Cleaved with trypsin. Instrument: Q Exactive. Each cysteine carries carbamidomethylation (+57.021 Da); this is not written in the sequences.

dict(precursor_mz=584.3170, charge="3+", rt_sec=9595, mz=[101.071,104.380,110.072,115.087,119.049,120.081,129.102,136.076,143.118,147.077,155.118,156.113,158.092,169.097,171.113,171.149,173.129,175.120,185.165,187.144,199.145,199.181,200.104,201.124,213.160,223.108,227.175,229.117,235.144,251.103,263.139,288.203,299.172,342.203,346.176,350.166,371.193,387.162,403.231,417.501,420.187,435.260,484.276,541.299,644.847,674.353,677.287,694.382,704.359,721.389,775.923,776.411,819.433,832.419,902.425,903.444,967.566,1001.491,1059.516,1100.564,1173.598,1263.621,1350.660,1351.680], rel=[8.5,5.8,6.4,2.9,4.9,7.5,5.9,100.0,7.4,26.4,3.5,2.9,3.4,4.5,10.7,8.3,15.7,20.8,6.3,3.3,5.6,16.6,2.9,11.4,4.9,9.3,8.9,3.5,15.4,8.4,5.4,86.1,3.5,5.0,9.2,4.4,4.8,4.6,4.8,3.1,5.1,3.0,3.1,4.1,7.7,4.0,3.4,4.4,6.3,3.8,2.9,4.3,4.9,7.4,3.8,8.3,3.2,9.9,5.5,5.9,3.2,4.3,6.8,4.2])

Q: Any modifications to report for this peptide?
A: The answer is no.

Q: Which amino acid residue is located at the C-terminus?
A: The residue is arginine (R).

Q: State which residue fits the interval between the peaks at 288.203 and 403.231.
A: The step is 115.028; aspartate (D) has residue mass 115.027 and matches it.

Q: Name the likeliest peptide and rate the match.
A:
#1 LSYVVITSVDRDDLR (very high)

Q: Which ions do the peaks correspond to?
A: y1 (175.120), y2 (288.203), y3 (403.231), y5 (674.353), y11 2+ (644.847), y12 2+ (694.382), y14 2+ (819.433), b2 (201.124), y1-NH3 (158.092), y9-NH3 (1059.516), b3-H2O (346.176), a2 (173.129), internal VV-CO (171.149), internal VI-CO (185.165), internal VV (199.145), internal VI (213.160), internal SY-CO (223.108), internal DL (229.117), internal YV-CO (235.144), internal SY (251.103), internal YV (263.139), internal DRD (387.162), Y immonium (136.076)

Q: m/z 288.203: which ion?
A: m/z: 288.203 | Ion: y2 | Description: the last 2 residues (LR), charge 1+